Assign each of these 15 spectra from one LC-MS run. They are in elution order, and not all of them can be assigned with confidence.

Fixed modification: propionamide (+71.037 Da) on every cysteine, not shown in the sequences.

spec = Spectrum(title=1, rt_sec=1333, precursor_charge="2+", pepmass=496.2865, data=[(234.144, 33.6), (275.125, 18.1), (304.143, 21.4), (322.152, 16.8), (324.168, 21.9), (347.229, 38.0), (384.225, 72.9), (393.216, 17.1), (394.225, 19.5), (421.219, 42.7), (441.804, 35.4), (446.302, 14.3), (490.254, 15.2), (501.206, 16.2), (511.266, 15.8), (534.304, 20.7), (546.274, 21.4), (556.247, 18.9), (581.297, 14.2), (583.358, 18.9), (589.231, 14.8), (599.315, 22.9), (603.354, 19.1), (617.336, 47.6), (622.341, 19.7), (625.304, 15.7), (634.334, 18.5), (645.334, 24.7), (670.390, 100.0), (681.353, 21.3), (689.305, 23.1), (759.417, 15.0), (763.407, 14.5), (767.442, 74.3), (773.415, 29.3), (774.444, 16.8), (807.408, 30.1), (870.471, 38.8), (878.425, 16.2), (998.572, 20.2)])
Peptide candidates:
1) [-18.0106]-EIPSHVLSK | likely, 70%
Assignments: y2 234.14; internal PSH-H2O 304.14; internal PSH 322.15; internal SHV 324.17; y3 347.23; y7++ 384.23; internal PSHV 421.22; y4 446.30; internal PSHVL 534.30; b5 546.27; y5 583.36; b6 645.33; y6 670.39; y7 767.44

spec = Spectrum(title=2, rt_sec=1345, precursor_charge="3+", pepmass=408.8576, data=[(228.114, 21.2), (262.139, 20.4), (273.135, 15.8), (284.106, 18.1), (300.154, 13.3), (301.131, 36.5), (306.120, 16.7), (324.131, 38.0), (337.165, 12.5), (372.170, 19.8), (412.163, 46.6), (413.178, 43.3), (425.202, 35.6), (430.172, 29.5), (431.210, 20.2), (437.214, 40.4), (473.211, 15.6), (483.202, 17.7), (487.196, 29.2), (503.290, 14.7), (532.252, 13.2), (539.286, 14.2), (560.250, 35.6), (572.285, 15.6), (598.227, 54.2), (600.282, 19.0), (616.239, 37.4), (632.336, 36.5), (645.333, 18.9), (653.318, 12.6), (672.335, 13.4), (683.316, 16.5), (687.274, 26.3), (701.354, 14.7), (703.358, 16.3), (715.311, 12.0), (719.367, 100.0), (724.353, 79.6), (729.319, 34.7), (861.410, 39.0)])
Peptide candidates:
1) AEYHADIYDK | near certain, 99%
Mods: none; Chemical formula: C55H77N13O19; Calculated mass: 1223.5459 Da; Protein's organism: Homo sapiens
Assignments: y2 262.14; internal ADI 300.15; internal HAD 324.13; internal YHA 372.17; internal EYH-H2O 412.16; y3 425.20; internal EYH 430.17; y7++ 431.21; internal HADI 437.21; b8-H2O++ 473.21; b4-H2O 483.20; internal YHAD 487.20; y5 653.32; b6 687.27; y6 724.35; y7 861.41

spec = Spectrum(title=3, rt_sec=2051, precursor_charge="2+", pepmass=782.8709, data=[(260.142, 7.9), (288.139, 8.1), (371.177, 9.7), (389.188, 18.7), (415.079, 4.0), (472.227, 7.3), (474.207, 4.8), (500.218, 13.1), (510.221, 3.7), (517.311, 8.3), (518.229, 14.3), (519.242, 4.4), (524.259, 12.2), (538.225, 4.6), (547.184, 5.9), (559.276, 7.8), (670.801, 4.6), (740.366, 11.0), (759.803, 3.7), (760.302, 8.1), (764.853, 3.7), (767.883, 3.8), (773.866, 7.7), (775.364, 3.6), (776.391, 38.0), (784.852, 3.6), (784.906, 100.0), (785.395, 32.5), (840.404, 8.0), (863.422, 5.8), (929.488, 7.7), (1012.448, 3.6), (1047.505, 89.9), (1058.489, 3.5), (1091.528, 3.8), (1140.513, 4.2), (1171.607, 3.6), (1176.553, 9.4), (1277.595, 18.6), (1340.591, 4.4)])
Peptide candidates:
1) CLTEPSSGSDAASIR | very likely, 90%
Mods: only the fixed ones; Chemical formula: C62H105N19O26S; Calculated mass: 1563.7199 Da; Protein's organism: Homo sapiens
Assignments: a2 260.14; b2 288.14; b3-H2O 371.18; b3 389.19; b4-H2O 500.22; y5 517.31; b4 518.23; y11++ 524.26; precursor-H2O++ 773.87; y8 776.39; y9 863.42; y11 1047.51; y12 1176.55; y13 1277.60

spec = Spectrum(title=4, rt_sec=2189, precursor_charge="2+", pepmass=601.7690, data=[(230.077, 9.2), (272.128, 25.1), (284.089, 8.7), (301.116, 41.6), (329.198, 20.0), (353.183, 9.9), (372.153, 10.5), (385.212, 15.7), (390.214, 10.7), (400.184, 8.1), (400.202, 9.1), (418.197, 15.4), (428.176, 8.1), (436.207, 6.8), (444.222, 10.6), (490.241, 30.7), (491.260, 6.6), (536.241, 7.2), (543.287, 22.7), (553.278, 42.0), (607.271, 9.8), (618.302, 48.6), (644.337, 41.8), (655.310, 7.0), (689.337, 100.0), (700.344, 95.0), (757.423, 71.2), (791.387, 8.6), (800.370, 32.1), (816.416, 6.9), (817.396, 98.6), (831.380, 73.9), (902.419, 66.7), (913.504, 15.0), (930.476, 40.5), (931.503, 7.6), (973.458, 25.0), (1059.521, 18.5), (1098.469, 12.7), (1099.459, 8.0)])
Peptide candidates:
1) NDAAMFYTNR | near certain, 99%
Mods: none; Chemical formula: C51H75N15O17S; Calculated mass: 1201.5186 Da; Protein's organism: Homo sapiens
Assignments: b2 230.08; b3-NH3 284.09; b3 301.12; b4 372.15; y3 390.21; y4-NH3 536.24; y4 553.28; y5 700.34; y6 831.38; y7 902.42; y8 973.46

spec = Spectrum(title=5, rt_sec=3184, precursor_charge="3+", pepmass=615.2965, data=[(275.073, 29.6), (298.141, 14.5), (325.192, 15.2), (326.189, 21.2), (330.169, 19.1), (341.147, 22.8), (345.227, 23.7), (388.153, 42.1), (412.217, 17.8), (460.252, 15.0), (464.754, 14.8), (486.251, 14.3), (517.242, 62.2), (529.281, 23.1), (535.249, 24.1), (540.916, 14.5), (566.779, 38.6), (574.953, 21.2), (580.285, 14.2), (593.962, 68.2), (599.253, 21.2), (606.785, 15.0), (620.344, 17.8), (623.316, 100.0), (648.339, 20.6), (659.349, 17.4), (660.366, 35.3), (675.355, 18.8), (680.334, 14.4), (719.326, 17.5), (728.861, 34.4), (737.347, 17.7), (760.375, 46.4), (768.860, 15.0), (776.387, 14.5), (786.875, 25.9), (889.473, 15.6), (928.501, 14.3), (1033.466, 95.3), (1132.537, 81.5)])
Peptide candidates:
1) [+27.9949]-IMDPNIVGSEHYDVAR | very likely, 90%
Mods: formylation on the N-terminus; Chemical formula: C79H122N22O27S; Calculated mass: 1842.8570 Da; Protein's organism: Homo sapiens
Assignments: y3 345.23; b3 388.15; y4 460.25; y9++ 517.24; y10++ 566.78; b5 599.25; y5 623.32; y12++ 680.33; y13++ 728.86; y6 760.38; y9 1033.47; y10 1132.54

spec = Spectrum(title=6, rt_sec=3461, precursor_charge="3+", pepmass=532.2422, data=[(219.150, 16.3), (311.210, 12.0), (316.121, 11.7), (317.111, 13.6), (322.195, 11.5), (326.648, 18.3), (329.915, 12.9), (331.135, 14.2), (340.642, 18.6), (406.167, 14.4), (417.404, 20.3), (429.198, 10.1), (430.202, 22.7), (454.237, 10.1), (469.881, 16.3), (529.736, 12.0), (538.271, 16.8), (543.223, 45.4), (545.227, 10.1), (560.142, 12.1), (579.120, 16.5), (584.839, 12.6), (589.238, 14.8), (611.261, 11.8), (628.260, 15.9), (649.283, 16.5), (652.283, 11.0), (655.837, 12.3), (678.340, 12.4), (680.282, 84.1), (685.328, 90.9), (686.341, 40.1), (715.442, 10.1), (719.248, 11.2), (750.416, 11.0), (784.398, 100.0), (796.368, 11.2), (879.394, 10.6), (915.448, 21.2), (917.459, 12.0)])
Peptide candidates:
1) QGYPD[-18.0106]HMVFSEFR | long shot, 35%
Assignments: y2 322.20; b3-H2O 331.14; b6++ 340.64; b7++ 406.17; y4 538.27; b5 543.22; b11-H2O++ 628.26; a6 652.28; b6 680.28; y5 685.33; y6 784.40; y7 915.45

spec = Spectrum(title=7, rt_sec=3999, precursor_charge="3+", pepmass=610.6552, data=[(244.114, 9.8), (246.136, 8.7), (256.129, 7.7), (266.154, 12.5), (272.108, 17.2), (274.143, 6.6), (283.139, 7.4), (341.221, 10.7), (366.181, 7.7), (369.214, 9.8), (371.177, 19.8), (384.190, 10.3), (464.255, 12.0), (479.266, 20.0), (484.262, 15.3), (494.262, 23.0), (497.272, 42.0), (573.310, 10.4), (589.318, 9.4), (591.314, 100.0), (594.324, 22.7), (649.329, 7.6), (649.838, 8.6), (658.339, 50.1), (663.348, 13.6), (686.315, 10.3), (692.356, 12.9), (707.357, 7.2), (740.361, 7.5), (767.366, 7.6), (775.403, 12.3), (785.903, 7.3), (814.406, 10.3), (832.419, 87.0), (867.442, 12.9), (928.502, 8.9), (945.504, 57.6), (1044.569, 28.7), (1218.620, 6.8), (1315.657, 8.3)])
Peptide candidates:
1) GATATLPCVLGT[-18.0106]TPPSYK | toss-up, 40%
Assignments: internal PC 272.11; b4-H2O 283.14; internal PCV 371.18; b5-H2O 384.19; y9-H2O++ 464.26; internal LPCV 484.26; y4 494.26; b6-H2O 497.27; y5-H2O 573.31; y5 591.31; b7-H2O 594.32; y12-H2O++ 649.33; y12++ 658.34; y6 692.36; y7 775.40; y8-H2O 814.41; y8 832.42; b9-H2O 867.44; y9 945.50; y10 1044.57; y11 1218.62; y12 1315.66

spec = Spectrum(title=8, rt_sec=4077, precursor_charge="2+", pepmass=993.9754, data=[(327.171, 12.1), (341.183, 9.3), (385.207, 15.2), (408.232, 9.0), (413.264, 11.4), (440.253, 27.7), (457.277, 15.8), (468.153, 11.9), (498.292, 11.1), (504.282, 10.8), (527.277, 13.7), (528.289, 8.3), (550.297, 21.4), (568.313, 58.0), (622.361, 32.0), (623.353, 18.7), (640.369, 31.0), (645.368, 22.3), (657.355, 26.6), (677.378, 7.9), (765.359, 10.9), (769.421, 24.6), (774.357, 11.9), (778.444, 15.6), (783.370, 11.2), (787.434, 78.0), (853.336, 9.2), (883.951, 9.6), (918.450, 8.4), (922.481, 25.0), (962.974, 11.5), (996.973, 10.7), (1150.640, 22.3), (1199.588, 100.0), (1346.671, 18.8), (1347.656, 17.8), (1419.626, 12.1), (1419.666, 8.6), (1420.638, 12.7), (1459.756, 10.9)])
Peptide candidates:
1) SPVGVQPILNEHTFCAGM[+15.9949] | likely, 70%
2) SPVGVQPILNEH[+15.9949]TFCAGM | long shot, 10%
The doubt is over which residue is modified.
Protein's organism: Homo sapiens
Assignments for the leading candidate: b4 341.18; b5 440.25; y4 468.15; b6-H2O 550.30; b6 568.31; y13-H2O++ 765.36; y13++ 774.36; b8 778.44; y7 853.34; y12 1419.63; y12 M+1 1420.64

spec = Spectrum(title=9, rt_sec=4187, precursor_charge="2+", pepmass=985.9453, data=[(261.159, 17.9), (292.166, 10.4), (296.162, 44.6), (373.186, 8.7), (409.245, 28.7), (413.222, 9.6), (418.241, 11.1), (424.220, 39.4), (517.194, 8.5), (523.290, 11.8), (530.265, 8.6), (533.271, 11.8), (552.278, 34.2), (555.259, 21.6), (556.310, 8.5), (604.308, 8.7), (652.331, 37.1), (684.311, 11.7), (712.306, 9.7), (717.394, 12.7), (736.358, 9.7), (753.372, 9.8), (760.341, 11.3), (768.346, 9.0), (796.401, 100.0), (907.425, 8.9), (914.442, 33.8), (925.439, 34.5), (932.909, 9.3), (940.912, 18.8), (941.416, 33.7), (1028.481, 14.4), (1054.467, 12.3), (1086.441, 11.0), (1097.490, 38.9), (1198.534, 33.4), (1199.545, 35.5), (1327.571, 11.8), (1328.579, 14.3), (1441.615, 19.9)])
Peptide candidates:
1) [+27.9949]-TCLLNETGDEPFQYKN | likely, 65%
2) T[+27.9949]CLLNETGDEPFQYKN | long shot, 15%
The doubt is over which residue is modified.
Protein's organism: Homo sapiens
Assignments for the leading candidate: y2 261.16; internal YK 292.17; internal PFQ 373.19; y3 424.22; b4 530.27; y4 552.28; y12-H2O++ 712.31; y6 796.40; y7-H2O 907.43; y7 925.44; y9 1097.49; y10 1198.53; y10 M+1 1199.55; y11 1327.57; y11 M+1 1328.58; y12 1441.62

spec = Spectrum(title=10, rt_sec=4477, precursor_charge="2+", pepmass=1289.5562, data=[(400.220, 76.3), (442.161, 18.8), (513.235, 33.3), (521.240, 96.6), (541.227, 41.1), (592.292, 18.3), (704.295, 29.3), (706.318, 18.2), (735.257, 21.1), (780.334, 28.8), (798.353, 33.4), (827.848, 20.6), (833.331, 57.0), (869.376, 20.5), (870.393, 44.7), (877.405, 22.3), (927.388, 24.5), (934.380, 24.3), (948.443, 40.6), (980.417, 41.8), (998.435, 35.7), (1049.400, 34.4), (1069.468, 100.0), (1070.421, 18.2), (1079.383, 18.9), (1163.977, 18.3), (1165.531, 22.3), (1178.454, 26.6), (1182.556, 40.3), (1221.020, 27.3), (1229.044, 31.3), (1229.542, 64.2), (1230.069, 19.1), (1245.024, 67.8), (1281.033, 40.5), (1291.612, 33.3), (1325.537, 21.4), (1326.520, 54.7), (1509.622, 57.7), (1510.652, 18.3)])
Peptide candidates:
1) VYDYYETDEFAIAEYNAP[+15.9949]CSK | likely, 70%
Assignments: internal YDY 442.16; a4 513.24; y4 521.24; b4 541.23; b5 704.30; y6 706.32; b6 833.33; y7 869.38; b7 934.38; y8-H2O 980.42; y8 998.44; b8 1049.40; y9 1069.47; y10-NH3 1165.53; b9 1178.45; y10 1182.56; precursor-NH3++ 1281.03; b10 1325.54; b12 1509.62

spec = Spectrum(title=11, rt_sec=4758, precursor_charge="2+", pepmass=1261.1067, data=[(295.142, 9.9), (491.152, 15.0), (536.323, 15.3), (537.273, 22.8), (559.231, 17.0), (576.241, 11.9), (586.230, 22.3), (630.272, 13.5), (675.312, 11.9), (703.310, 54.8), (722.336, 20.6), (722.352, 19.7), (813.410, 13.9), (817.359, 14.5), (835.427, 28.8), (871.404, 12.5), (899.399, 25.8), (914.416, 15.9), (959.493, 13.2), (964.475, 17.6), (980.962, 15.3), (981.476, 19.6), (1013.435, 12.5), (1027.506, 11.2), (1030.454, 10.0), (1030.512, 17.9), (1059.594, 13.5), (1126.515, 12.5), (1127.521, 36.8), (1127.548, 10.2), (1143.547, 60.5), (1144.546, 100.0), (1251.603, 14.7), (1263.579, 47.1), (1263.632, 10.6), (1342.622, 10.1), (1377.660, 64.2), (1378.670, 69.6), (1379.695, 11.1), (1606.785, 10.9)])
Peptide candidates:
1) GSDCGIVNVNIPTSGAEIGGAFGGEK at M+1 | very likely, 85%
Mods: only the fixed ones; Chemical formula: C106H170N30O39S; Calculated mass: 2519.1962 Da; Protein's organism: Homo sapiens
Assignments: b5 491.15; y5 537.27; b6-H2O 586.23; a7 675.31; b7 703.31; y8 722.35; b8 817.36; y9 835.43; b9-NH3 899.40; y10 964.48; b10-NH3 1013.44; b10 1030.45; b11-NH3 1126.52; b11-NH3 M+1 1127.52; b11 1143.55; b11 M+1 1144.55; precursor-H2O++ 1251.60; y14-NH3 1263.58; y15 1377.66; y15 M+1 1378.67

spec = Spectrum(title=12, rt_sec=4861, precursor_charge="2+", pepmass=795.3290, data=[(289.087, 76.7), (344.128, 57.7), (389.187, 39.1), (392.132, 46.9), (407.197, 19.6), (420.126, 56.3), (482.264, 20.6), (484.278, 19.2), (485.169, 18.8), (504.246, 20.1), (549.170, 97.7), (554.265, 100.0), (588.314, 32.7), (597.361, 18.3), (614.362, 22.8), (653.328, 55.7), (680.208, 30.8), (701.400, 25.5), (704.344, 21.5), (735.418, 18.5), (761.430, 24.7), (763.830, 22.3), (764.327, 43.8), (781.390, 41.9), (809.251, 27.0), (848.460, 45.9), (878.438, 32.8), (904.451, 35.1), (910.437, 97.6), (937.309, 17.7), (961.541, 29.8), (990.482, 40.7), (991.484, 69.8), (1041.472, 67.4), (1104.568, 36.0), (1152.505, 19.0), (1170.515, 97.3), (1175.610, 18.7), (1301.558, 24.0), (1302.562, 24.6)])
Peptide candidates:
1) [+27.9949]-MEMEMEQVFEMK | very likely, 90%
Mods: formylation on the N-terminus; Chemical formula: C66H104N14O23S4; Calculated mass: 1588.6282 Da; Protein's organism: Homo sapiens
Assignments: b2 289.09; y3-H2O 389.19; a3 392.13; y3 407.20; b3 420.13; internal EQVF 504.25; b4 549.17; y4 554.27; y5 653.33; b5 680.21; y6 781.39; b6 809.25; y7 910.44; b7 937.31; y8 1041.47; y9-H2O 1152.51; y9 1170.52; y10 1301.56; y10 M+1 1302.56

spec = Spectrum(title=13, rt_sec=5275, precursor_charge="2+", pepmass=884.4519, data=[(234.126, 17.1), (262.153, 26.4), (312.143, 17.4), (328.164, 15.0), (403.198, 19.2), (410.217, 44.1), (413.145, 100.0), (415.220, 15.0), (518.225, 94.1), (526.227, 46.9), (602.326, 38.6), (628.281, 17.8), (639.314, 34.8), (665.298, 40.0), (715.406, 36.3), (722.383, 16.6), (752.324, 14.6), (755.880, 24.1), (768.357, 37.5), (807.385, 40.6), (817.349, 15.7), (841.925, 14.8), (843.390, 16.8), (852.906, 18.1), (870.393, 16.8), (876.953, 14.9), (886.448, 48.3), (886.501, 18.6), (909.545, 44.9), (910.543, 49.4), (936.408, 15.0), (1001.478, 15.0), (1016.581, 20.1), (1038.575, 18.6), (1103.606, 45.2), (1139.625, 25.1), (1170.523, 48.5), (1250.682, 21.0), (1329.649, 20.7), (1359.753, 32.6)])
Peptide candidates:
1) [+26.0157]-FTAGDFSTTVIQNVNK | toss-up, 40%
Assignments: b3-H2O 328.16; b4 403.20; b5 518.23; y5 602.33; b6 665.30; y6 715.41; b7 752.32; b9-H2O 936.41; y9 1016.58; y10 1103.61; y11 1250.68

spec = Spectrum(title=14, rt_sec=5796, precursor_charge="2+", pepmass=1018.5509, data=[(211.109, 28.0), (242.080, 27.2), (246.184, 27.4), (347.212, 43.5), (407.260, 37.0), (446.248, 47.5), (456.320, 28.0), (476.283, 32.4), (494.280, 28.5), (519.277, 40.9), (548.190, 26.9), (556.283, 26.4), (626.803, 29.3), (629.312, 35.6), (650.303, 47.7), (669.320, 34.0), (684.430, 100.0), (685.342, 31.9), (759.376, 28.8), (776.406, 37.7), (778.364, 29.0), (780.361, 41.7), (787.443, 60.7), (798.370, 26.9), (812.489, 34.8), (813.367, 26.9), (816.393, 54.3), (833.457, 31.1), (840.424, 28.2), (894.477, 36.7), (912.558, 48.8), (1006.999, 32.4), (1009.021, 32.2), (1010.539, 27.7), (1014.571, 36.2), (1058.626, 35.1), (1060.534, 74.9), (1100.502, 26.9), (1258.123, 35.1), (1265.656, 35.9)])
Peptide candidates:
1) FGGLAGM[+15.9949]GATVFVQPLDLVK | likely, 80%
Assignments: y2 246.18; b5 446.25; b7 650.30; y6 684.43; b9 778.36; y7 812.49; y9 1058.63

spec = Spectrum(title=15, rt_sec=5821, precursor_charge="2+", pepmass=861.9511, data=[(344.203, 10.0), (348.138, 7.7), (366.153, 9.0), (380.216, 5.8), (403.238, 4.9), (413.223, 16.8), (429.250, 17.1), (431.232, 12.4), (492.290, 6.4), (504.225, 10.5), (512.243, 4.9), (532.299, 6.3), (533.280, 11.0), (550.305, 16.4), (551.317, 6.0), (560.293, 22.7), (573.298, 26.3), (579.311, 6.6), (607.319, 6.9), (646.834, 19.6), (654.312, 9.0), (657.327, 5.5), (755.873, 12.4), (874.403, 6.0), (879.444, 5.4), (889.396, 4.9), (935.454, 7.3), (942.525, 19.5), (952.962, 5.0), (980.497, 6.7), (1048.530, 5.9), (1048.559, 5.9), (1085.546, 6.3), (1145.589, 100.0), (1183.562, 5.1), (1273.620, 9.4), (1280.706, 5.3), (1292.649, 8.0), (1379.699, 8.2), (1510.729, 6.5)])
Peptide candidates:
1) IVMSFPLDNVDIGFR | near certain, 99%
Mods: none; Chemical formula: C79H123N19O22S; Calculated mass: 1721.8811 Da; Protein's organism: Homo sapiens
Assignments: b3 344.20; a4 403.24; b4-H2O 413.22; b4 431.23; y4 492.29; b5-H2O 560.29; y10++ 573.30; y5 607.32; y11++ 646.83; y13++ 755.87; y8 935.45; y9 1048.53; y10 1145.59; y11 1292.65; y12 1379.70; y13 1510.73

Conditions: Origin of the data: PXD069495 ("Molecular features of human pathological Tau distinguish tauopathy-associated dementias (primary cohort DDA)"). Species of origin: Homo sapiens. The sample: material: cerebral cortex; clinical group: Alzheimer disease; extract: sarkosyl-insoluble fraction. The protease here was trypsin. The measurements were made on timsTOF Pro.